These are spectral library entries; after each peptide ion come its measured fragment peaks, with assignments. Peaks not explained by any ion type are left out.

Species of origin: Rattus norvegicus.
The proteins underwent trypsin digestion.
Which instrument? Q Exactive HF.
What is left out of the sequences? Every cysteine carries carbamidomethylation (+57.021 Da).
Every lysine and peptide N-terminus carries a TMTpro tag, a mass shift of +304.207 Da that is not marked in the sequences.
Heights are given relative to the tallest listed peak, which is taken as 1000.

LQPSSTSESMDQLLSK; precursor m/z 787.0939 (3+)
[191.085, 57] = internal SM-CO,
[199.071, 46] = internal SE-H2O,
[217.082, 45] = internal SE,
[219.080, 65] = internal SM,
[244.093, 93] = internal DQ,
[247.075, 31] = internal MD,
[286.104, 57] = internal SES-H2O,
[304.114, 38] = internal SES,
[305.215, 65] = cleaved tag,
[334.107, 59] = internal SMD,
[357.177, 31] = internal DQL,
[375.133, 48] = internal MDQ,
[390.304, 40] = a1,
[418.299, 233] = b1,
[451.320, 424] = y1,
[518.363, 40] = a2,
[538.352, 1000] = y2,
[546.358, 987] = b2,
[633.426, 37] = y3-H2O,
[643.410, 36] = b3,
[651.437, 823] = y3,
[702.448, 43] = a4,
[712.432, 46] = b4-H2O,
[730.442, 306] = b4,
[764.521, 234] = y4,
[799.464, 147] = b5-H2O,
[817.474, 219] = b5,
[875.555, 51] = y5-NH3,
[892.579, 48] = y5,
[900.512, 197] = b6-H2O,
[918.522, 283] = b6,
[987.543, 186] = b7-H2O,
[1005.554, 152] = b7,
[1007.608, 74] = y6,
[1106.601, 45] = a8,
[1116.587, 120] = b8-H2O,
[1134.597, 311] = b8,
[1203.618, 254] = b9-H2O,
[1221.630, 248] = b9,
[1334.659, 39] = b10-H2O,
[1352.672, 38] = b10,
[1449.684, 36] = b11-H2O,
[1467.697, 140] = b11,
[1595.755, 44] = b12,
[1708.839, 102] = b13
Match probability: 0.99